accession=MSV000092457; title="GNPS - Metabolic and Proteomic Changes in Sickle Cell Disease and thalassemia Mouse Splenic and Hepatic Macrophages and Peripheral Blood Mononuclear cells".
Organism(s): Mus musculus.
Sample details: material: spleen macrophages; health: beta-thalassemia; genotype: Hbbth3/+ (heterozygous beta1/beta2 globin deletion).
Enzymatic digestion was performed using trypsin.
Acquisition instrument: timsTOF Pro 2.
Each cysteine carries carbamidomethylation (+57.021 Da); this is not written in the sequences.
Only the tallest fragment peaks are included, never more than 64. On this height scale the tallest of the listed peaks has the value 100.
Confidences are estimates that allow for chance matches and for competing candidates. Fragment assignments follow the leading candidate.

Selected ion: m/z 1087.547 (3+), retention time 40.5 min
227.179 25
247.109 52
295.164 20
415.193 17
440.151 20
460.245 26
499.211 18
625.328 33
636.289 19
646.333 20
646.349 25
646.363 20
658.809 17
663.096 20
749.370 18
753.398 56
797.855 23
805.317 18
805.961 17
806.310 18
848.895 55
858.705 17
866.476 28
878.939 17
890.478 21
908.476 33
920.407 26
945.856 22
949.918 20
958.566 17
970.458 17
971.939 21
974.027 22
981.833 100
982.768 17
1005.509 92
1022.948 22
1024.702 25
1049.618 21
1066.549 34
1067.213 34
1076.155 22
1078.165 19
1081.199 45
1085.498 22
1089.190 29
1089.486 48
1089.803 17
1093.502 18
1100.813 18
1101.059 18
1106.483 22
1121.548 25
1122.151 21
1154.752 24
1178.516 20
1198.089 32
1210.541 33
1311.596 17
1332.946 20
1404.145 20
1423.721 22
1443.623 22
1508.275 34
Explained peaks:
- y14(2+), 848.895
- y25(2+), 1423.721
- y27(3+) +AP, 1005.509
- b2 +VM(ox), 247.109
- b4 +AP, 415.193
- b6 +PL, 625.328
- b7 +Q, 753.398
- b8 +I, 866.476
- b22(2+), 1198.089
Peptide: VM(ox)APPLQITPQTATVAFDNVHFEYIEGQK (fairly high, 90%)
Modifications: oxidation on M2
Monoisotopic mass: 3259.6224 Da
Explained intensity: 23%
Measured neutral mass: 3259.619 Da